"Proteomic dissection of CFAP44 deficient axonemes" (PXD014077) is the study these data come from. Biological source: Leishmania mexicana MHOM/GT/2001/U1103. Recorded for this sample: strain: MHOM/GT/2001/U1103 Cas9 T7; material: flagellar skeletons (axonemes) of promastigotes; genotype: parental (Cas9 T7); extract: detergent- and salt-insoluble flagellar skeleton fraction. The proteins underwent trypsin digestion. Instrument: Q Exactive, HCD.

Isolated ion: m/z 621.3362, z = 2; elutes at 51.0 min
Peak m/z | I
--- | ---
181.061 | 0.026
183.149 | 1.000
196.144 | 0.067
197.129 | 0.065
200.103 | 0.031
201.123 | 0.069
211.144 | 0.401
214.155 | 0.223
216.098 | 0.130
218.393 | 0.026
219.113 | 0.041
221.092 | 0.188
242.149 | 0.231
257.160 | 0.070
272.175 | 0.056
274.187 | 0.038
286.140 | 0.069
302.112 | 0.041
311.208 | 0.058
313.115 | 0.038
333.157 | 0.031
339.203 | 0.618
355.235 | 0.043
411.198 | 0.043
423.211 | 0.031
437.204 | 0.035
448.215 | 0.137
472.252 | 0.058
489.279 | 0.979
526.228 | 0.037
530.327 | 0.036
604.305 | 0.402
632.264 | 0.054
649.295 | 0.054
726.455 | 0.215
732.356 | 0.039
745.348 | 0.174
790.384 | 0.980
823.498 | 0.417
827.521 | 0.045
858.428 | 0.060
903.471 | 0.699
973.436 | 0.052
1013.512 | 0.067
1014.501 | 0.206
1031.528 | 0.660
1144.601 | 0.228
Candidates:
- PLQIWDSQVR, almost certain
PTMs: none
Chemical formula: C56H88N16O16
Theoretical neutral mass: 1240.6564 Da
Precursor mass error: +1.1 ppm
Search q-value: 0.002
Protein: CFA20 domain-containing protein (LMXM_21_0380, E9AV05)
Protein positions: 21-30
Taxon: Leishmania mexicana
Neutral mass: 1240.658 Da
Order taken from the database: S7-Q8, V9-R10
Labelled peaks:
274.187 y2+
489.279 y4+
604.305 y5+
790.384 y6+
903.471 y7+
1031.528 y8+
1144.601 y9+
211.144 b2+
339.203 b3+
257.160 y2-NH3+
472.252 y4-NH3+
1013.512 y8-H2O+
1014.501 y8-NH3+
183.149 a2+
311.208 a3+
214.155 int(LQ-CO)
216.098 int(SQ)
242.149 int(LQ)
302.112 int(WD)
355.235 int(LQI)